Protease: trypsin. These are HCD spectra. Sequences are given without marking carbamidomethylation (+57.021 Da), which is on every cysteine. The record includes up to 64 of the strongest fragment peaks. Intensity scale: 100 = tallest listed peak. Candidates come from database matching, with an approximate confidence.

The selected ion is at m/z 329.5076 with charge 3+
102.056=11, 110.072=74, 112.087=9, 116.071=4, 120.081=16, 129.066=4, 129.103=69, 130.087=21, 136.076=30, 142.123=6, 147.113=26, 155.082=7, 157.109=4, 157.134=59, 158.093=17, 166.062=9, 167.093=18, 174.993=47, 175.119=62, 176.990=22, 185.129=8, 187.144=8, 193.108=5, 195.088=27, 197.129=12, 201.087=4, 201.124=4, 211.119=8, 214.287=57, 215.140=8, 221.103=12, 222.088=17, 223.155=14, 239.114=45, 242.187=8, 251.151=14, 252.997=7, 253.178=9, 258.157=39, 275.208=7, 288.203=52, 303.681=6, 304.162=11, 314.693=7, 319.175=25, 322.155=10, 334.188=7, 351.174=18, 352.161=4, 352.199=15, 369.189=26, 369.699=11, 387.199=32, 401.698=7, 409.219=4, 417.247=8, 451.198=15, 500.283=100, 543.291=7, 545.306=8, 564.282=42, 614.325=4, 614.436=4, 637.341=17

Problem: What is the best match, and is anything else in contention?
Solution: ALTHLEM[+15.9949]R [confident]

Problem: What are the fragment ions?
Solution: y1+ = 175.119 | y2+ = 322.155 | y3+ = 451.198 | y4+ = 564.282 | y5++ = 351.174 | y6++ = 401.698 | b2+ = 185.129 | y1-H2O+ = 157.109 | y1-NH3+ = 158.093 | y2-CH4SO+ = 258.157 | y3-CH4SO+ = 387.199 | y4-CH4SO+ = 500.283 | y5-CH4SO+ = 637.341 | y5-CH4SO++ = 319.175 | y6-CH4SO++ = 369.699 | a2+ = 157.134 | internal LTH-H2O = 334.188 | internal LTH = 352.199 | E immonium = 102.056 | H immonium = 110.072 | R-NH3 immonium = 112.087

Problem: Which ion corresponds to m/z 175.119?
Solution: Assignment for m/z 175.119: y1+, i.e. the last residue (R), charge 1+.